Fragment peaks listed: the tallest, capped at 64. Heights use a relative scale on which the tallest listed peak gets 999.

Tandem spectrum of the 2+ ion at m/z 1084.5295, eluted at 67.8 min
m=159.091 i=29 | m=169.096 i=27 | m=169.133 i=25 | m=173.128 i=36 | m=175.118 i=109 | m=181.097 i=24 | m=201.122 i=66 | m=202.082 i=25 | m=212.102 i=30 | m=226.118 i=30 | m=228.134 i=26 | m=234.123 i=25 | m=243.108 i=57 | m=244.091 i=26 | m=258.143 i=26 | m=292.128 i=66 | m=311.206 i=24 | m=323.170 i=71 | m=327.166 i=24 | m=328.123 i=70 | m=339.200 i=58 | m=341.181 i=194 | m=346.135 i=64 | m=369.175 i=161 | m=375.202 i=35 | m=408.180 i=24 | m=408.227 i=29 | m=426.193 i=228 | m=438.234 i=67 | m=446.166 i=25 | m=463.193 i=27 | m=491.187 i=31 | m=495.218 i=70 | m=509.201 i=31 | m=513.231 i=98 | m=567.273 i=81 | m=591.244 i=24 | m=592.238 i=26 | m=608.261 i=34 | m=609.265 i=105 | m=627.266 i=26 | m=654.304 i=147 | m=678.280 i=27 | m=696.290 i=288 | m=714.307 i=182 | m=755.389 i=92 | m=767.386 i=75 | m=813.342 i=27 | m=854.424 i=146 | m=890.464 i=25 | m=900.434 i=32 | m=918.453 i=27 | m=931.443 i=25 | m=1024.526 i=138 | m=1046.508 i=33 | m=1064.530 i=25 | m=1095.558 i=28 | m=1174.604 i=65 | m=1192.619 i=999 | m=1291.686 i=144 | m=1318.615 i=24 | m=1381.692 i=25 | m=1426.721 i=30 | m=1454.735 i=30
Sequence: (pyro)-QGSIGSNSYVPAGLSLSEYQK
How sure: almost certain, 99%
PTMs: cyclisation to pyroglutamate on the N-terminus
Mass error: +0.5 ppm
Intensity explained: 76%
Bonds covered: 14 of 20
Taxon: Phaeodactylum tricornutum
Residues the ladder does not order: Q1-I4, G13-L14, Y19-K21
Matched peaks: int PA (169.096); int SI-CO (173.128); int SI (201.122); int SN (202.082); int PAG (226.118); y2-NH3 (258.143); int YQ (292.128); int PAGL (339.200); a4 (341.181); int GSNS (346.135); b4 (369.175); b5-H2O (408.180); b5 (426.193); y3 (438.234); b6-H2O (495.218); b6 (513.231); y4 (567.273); b7-H2O (609.265); b7 (627.266); y5 (654.304); b8-H2O (696.290); b8 (714.307); y6 (767.386); y7 (854.424); y17²⁺ (900.434); y9 (1024.526); y10 (1095.558); y11-H2O (1174.604); y11 (1192.619); y12 (1291.686); y13 (1454.735)

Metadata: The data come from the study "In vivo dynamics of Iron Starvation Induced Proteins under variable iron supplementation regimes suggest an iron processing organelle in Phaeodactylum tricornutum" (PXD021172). Taxon: Phaeodactylum tricornutum. Sample conditions: material: cells. Proteolysis was carried out with trypsin. These spectra were measured on Q Exactive Plus.